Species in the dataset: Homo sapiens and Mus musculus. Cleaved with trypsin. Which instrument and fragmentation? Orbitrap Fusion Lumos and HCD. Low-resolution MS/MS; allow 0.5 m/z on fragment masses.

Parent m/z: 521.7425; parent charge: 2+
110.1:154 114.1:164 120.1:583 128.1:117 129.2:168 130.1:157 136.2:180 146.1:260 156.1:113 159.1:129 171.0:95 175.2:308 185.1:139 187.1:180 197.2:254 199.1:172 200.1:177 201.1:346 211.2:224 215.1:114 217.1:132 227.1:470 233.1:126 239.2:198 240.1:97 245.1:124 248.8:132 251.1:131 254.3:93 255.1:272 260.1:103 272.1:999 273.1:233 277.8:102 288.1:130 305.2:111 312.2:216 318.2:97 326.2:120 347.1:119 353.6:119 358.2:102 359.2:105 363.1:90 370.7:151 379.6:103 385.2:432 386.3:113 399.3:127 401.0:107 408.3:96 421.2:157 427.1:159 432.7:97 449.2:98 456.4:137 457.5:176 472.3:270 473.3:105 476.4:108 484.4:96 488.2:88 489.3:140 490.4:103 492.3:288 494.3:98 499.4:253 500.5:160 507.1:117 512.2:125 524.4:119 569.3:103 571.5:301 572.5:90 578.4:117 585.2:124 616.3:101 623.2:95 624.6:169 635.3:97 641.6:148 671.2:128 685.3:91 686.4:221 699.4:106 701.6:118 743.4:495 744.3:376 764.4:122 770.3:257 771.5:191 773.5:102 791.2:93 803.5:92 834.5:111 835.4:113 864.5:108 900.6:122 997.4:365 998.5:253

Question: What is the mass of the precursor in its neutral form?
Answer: Neutral mass: 1041.470 Da; formula: (m/z − 1.00728) × 2.

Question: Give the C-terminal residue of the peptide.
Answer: Arginine, symbol R.

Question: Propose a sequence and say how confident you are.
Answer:
1) C(nem)AGDWLPR	near certain, 99%

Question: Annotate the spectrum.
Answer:
| m/z | ion |
|---|---|
| 175.2 | y1 |
| 385.2 | y3 |
| 571.5 | y4 |
| 686.4 | y5 |
| 743.4 | y6 |
| 472.3 | b4 |
| 201.1 | a1 |
| 272.1 | y2 or a2 |
| 159.1 | imm. W |
| 386.3 | y3 isotope |
| 473.3 | b4 isotope |
| 572.5 | y4 isotope |